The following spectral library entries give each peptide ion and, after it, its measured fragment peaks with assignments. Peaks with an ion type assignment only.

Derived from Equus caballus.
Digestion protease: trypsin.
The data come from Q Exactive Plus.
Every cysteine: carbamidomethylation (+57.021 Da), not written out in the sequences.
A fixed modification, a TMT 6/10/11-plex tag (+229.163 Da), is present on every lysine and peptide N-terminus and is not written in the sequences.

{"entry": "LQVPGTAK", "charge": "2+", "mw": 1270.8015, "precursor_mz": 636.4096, "mz_values": [101.071, 230.170, 238.118, 256.129, 315.259, 343.254, 376.275, 471.312, 542.386, 570.381, 702.434, 801.497], "intensity_values": [5, 100, 28, 11, 8, 17, 33, 25, 6, 12, 24, 6], "label": ["Imm-Q", "whole tag", "int(PGT-H2O)", "int(PGT)", "a1", "b1", "y1", "b2", "a3", "b3", "y5", "y6"]}
Probability correct: 0.95

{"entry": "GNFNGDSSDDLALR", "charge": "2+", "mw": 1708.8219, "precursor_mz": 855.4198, "mz_values": [157.133, 158.092, 175.119, 185.128, 230.170, 259.197, 271.175, 287.193, 342.213, 359.241, 373.240, 401.234, 472.323, 520.303, 548.303, 587.353, 662.351, 834.395, 846.415, 846.902, 876.437, 1123.485, 1238.508], "intensity_values": [11, 15, 71, 8, 100, 8, 14, 15, 7, 10, 10, 23, 69, 15, 12, 35, 16, 36, 12, 22, 38, 19, 41], "label": ["int(LA-CO)", "y1-NH3", "y1", "int(LA)", "whole tag", "a1", "y2-NH3", "b1", "y3-NH3", "y3", "a2", "b2", "y4", "a3", "b3", "y5", "b4", "b6", "precursor-H2O(2+)", "precursor-NH3(2+)", "y8", "b9", "b10"]}
Probability correct: 0.99

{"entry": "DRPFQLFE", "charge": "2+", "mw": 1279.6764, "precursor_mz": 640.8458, "mz_values": [101.071, 102.055, 120.081, 148.060, 230.170, 295.128, 345.197, 364.700, 373.216, 428.729, 437.242, 484.271, 493.783, 501.296, 567.316, 728.391, 745.411, 856.446, 873.489], "intensity_values": [12, 11, 100, 12, 78, 16, 9, 4, 5, 5, 22, 17, 14, 5, 10, 12, 5, 13, 9], "label": ["Imm-Q", "Imm-E", "Imm-F", "y1", "whole tag", "y2", "b1", "b4-NH3(2+)", "b4(2+)", "b5-NH3(2+)", "b5(2+)", "b2-NH3", "b6(2+)", "b2", "b7(2+)", "b4-NH3", "b4", "b5-NH3", "b5"]}
Probability correct: 0.98

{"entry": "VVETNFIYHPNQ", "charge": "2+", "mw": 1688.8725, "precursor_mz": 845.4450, "mz_values": [102.055, 110.071, 120.081, 136.075, 147.076, 230.170, 244.093, 261.119, 301.244, 329.239, 341.144, 358.172, 428.307, 557.347, 658.394, 772.439, 891.507, 919.508, 1032.590, 1195.652], "intensity_values": [7, 73, 24, 54, 7, 100, 13, 14, 12, 20, 9, 25, 6, 8, 7, 25, 5, 23, 19, 16], "label": ["Imm-E", "Imm-H", "Imm-F", "Imm-Y", "y1", "whole tag", "y2-NH3", "y2", "a1", "b1", "y3-NH3", "y3", "b2", "b3", "b4", "b5", "a6", "b6", "b7", "b8"]}
Probability correct: 0.99